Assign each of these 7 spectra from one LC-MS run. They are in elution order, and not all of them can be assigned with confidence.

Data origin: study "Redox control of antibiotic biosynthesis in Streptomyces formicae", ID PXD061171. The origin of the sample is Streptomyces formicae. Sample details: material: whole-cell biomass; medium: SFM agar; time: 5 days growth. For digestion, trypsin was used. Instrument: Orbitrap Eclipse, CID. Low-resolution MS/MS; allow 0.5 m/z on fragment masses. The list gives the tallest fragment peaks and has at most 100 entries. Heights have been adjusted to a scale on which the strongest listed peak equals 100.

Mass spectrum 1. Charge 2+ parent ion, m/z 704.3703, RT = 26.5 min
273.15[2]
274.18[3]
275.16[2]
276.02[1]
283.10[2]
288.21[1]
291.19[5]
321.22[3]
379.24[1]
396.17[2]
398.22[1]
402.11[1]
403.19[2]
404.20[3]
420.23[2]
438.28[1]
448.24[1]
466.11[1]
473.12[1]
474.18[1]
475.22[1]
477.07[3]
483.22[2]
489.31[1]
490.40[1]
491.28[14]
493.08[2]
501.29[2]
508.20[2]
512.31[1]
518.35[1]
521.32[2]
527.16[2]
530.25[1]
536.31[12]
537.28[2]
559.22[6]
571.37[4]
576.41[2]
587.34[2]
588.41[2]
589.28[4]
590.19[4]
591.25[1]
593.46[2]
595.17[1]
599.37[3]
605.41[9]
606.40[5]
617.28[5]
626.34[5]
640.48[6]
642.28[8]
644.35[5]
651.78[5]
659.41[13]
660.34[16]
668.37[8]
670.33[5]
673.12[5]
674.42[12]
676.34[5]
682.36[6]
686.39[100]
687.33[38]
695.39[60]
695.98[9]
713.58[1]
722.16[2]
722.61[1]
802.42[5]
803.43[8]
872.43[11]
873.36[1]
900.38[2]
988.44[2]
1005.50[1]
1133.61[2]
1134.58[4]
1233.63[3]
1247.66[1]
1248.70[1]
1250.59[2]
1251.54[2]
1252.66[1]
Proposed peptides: unknown
Precursor neutral mass: 1406.726 Da

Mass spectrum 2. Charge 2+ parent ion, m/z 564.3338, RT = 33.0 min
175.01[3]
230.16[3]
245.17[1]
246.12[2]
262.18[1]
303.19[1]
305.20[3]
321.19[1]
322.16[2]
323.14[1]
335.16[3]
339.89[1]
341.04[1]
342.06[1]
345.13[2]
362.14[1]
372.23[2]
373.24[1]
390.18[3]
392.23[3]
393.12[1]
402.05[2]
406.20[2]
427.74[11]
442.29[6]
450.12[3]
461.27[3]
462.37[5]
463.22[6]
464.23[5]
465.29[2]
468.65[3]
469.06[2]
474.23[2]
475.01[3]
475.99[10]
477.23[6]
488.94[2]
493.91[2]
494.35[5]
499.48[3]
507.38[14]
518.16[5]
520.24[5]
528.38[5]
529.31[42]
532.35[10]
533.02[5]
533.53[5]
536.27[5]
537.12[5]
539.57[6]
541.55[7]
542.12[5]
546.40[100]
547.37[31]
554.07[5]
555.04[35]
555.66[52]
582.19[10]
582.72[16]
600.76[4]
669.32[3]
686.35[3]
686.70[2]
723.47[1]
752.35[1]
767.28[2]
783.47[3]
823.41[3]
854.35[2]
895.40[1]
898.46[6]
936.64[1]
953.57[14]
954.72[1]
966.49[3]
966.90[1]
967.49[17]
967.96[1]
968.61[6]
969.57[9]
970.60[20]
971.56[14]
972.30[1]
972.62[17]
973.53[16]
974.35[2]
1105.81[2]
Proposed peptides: unknown
Precursor neutral mass: 1126.653 Da

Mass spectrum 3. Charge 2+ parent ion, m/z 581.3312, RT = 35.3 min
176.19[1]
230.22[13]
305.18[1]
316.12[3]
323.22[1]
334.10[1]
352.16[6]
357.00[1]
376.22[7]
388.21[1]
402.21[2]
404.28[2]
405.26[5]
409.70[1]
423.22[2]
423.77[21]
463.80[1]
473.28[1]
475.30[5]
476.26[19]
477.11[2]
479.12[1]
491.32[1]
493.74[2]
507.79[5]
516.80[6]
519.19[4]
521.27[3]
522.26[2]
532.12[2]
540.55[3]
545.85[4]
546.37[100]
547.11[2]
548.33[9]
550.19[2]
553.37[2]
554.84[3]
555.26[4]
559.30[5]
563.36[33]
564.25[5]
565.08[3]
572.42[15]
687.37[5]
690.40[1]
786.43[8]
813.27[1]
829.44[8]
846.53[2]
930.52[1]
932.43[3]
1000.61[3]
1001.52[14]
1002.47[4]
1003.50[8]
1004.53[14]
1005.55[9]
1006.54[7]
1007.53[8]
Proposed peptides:
1. (tmtpro)-AVGGTRPAE	good, 85%
Elemental formula: C43[13C]7H85N13[15N]2O16; Calculated mass: 1160.6474 Da; Precursor neutral mass: 1160.648 Da
Explained peaks: 316.12 [y3] | 376.22 [b1] | 423.77 [b6++] | 475.30 [b2] | 555.26 [y5-H2O] | 572.42 [parent-H2O++] | 687.37 [y7] | 786.43 [y8] | 829.44 [b6-NH3] | 846.53 [b6]

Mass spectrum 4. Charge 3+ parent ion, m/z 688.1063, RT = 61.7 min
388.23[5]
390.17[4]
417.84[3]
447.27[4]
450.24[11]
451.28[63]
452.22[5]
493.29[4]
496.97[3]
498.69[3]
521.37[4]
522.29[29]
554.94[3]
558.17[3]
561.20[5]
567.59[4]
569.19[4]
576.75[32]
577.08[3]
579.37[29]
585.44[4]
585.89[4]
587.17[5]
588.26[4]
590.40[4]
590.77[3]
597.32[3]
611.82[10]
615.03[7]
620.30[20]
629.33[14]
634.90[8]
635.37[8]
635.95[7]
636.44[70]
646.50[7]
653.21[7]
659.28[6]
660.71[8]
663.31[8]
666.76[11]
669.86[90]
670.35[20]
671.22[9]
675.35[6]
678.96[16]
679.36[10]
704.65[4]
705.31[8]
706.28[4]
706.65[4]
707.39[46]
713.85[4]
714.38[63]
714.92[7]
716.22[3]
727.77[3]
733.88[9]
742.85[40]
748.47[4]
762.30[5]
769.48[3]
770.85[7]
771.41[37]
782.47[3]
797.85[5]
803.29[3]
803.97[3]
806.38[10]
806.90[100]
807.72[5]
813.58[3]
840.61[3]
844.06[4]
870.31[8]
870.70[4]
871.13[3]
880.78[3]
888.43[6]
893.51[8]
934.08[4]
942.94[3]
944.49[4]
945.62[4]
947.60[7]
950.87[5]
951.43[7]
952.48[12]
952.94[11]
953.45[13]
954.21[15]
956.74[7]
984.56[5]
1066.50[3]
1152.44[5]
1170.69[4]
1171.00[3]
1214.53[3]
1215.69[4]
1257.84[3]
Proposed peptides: unknown
Precursor neutral mass: 2061.297 Da

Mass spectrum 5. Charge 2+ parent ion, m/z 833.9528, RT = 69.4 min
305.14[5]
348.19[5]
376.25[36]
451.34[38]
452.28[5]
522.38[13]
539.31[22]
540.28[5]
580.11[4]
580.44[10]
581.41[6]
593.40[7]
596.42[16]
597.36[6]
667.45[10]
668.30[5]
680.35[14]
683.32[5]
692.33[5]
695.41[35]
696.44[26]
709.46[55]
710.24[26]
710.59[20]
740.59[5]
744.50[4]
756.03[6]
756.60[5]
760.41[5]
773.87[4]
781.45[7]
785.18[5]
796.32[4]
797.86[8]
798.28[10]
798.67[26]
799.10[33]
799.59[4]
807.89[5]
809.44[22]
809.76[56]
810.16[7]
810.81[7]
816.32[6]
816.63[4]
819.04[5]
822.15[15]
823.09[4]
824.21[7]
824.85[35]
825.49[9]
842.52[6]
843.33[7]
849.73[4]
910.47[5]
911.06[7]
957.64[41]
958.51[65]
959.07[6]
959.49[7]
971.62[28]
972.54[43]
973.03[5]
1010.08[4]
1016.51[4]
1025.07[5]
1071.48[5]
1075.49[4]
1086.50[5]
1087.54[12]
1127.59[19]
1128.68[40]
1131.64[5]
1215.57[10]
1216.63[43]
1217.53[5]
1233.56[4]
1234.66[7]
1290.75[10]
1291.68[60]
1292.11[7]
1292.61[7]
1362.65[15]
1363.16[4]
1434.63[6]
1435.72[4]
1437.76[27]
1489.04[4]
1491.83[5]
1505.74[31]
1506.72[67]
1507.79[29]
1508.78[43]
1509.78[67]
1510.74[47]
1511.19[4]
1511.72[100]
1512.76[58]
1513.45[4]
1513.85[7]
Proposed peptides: no reliable match
Precursor neutral mass: 1665.891 Da

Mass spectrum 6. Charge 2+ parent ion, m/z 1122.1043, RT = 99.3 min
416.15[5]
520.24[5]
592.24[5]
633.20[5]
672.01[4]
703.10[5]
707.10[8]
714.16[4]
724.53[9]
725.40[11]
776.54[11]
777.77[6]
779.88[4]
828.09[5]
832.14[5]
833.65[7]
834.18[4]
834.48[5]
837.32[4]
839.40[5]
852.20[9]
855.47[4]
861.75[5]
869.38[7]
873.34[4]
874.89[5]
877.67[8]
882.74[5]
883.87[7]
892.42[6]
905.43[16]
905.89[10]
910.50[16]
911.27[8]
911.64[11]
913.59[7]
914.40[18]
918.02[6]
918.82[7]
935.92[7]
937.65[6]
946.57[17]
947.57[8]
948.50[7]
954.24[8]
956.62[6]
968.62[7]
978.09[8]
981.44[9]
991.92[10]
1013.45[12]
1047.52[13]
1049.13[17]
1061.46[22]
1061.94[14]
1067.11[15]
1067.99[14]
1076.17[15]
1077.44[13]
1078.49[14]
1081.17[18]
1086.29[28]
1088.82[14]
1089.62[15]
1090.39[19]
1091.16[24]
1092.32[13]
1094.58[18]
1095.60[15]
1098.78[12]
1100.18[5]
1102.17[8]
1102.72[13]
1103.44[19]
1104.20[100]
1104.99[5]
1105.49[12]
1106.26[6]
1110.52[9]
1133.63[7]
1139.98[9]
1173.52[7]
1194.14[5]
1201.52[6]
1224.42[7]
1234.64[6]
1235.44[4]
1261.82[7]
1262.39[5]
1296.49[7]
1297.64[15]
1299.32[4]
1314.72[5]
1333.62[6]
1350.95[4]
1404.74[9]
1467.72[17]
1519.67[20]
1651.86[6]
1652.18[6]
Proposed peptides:
1. (tmtpro)-DGDALGIWTVADSWK(tmtpro) with an M+1 precursor	good, 90%
Elemental formula: C90[13C]14H158N20[15N]4O30; Calculated mass: 2241.1927 Da; Precursor neutral mass: 2242.194 Da (M+1 peak)
Explained peaks: 592.24 [b3] | 724.53 [y3] | 776.54 [b5] | 839.40 [y4] | 892.42 [y5-H2O] | 910.50 [y5] | 946.57 [b7] | 947.57 [b7 isotope] | 1110.52 [y7] | 1314.72 [b10-H2O]

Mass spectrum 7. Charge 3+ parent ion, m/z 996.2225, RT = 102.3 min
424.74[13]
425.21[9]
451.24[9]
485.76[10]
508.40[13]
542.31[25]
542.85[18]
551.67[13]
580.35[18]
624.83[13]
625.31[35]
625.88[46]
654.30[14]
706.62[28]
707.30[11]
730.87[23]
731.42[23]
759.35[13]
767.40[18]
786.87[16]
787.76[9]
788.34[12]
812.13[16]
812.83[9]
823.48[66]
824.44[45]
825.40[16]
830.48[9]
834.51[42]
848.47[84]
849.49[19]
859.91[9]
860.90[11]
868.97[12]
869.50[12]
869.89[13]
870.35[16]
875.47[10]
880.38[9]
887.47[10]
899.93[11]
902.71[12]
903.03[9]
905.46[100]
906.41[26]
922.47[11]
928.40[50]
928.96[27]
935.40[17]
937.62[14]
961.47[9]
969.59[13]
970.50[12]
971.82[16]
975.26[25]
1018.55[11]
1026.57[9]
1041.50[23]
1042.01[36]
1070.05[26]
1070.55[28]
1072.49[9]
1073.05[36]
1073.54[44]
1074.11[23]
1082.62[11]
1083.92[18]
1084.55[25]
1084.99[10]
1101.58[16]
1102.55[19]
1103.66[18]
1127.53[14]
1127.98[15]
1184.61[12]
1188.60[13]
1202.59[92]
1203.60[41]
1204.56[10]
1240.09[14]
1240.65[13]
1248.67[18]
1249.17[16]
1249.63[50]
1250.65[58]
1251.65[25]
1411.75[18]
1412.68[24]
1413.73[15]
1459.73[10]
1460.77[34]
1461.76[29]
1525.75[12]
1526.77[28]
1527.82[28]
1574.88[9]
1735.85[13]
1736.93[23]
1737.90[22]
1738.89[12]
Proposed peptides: no reliable match
Precursor neutral mass: 2985.646 Da